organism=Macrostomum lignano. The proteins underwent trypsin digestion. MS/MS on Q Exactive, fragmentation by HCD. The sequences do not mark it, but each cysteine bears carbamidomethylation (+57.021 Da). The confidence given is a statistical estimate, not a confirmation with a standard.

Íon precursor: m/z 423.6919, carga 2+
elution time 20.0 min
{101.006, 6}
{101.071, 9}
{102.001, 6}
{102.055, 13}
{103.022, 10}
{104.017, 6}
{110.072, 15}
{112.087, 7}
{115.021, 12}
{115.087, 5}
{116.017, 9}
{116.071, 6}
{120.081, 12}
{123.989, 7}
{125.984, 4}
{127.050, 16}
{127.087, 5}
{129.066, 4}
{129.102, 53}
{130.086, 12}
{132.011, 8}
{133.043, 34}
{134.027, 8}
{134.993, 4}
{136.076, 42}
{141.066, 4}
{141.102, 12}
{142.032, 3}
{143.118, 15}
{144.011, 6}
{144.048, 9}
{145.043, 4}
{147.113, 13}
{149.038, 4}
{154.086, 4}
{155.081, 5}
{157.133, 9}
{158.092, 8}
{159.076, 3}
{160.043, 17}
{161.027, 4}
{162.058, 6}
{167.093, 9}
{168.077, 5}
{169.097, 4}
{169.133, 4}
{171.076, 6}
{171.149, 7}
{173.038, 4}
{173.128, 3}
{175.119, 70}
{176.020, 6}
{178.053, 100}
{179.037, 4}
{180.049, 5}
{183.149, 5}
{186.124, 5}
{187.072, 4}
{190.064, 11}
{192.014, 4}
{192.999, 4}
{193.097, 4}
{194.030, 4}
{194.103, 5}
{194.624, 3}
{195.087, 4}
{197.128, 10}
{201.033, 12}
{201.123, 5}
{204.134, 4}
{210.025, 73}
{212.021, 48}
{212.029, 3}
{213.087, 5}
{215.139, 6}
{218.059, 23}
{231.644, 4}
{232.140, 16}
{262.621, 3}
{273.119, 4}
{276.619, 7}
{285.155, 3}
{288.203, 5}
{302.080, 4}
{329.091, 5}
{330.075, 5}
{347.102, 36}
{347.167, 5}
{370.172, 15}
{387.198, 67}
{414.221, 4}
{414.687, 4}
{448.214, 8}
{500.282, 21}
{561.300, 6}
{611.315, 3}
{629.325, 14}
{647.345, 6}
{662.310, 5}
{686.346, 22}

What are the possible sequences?
- CGEIPDR (99%)

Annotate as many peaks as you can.
175.119: y1+, 387.198: y3+, 500.282: y4+, 629.325: y5+, 686.346: y6+, 218.059: b2+, 347.102: b3+, 158.092: y1-NH3+, 273.119: y2-NH3+, 370.172: y3-NH3+, 611.315: y5-H2O+, 329.091: b3-H2O+, 133.043: a1+, 190.064: a2+, 414.687: precursor-H2O++, 102.055: imm(E), 112.087: imm(R-NH3)